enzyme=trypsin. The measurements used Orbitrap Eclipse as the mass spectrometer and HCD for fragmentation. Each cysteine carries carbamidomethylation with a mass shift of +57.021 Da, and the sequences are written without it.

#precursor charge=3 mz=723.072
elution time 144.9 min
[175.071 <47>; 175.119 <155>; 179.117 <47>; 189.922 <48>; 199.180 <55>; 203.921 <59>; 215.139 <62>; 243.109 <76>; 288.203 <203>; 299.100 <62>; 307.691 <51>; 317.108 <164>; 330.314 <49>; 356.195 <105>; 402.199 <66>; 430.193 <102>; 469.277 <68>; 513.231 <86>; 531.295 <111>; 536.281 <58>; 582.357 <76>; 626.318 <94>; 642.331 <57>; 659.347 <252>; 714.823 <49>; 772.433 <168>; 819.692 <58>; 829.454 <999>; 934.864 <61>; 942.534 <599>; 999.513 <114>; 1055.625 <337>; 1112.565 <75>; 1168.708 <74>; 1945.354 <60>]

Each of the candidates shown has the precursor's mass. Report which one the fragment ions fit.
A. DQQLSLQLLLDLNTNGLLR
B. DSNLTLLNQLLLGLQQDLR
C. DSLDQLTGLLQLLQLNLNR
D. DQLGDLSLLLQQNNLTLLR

Option: B; peptide: DSNLTLLNQLLLGLQQDLR. Matched b and y ion counts: 2 for A, 12 for B, 1 for C and 2 for D.

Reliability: 99%
Assigned peaks: 175.071 (a2), 175.119 (y1), 215.139 (int. LT), 243.109 (int. NQ), 288.203 (y2), 299.100 (b3-H2O), 317.108 (b3), 356.195 (int. LNQ), 402.199 (a4), 430.193 (b4), 469.277 (int. LLNQ), 513.231 (b5-H2O), 531.295 (y4), 626.318 (b6-H2O), 659.347 (y5), 772.433 (y6), 829.454 (y7), 942.534 (y8), 999.513 (b9), 1055.625 (y9), 1168.708 (y10)